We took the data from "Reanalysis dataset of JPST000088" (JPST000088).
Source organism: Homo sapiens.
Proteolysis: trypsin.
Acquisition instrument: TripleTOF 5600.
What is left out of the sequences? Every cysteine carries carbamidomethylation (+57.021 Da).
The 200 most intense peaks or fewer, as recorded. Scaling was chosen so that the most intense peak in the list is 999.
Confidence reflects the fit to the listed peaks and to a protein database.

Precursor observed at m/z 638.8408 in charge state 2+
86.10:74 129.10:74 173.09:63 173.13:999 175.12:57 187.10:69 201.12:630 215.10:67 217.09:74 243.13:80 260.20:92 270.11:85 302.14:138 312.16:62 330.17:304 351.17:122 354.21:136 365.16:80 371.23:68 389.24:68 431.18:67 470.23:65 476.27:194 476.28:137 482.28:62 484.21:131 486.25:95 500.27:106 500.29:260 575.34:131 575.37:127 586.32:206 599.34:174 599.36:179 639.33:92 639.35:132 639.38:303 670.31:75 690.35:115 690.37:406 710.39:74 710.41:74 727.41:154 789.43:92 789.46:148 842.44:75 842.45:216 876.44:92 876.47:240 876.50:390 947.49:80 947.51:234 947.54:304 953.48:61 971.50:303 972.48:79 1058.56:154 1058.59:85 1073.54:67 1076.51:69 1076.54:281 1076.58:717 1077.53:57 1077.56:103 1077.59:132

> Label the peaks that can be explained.
86.10 Imm-L/I; 129.10 y1-H2O; 173.13 a2; 201.12 b2; 243.13 int IE; 260.20 y2; 312.16 b3-H2O; 330.17 b3; 371.23 y3-H2O; 389.24 y3; 431.18 int DVSE; 476.27 y4; 575.34 y5; 586.32 y11-H2O^2+; 690.37 y6; 789.43 y7; 876.47 y8; 947.51 y9; 1058.56 y10-H2O; 1076.54 y10; 1077.53 y10 iso1

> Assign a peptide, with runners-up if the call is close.
1. SIEASVDVSELK - 0.99

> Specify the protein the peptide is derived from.
Protein AHNAK2 (AHNAK2, Q8IVF2), residues 2831 to 2842.

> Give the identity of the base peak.
The peak at m/z 173.13 is the ion a2, which here means the first 2 residues (SI), charge 1+, minus CO.

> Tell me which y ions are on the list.
y2, y3, y4, y5, y6, y7, y8, y9 and y10.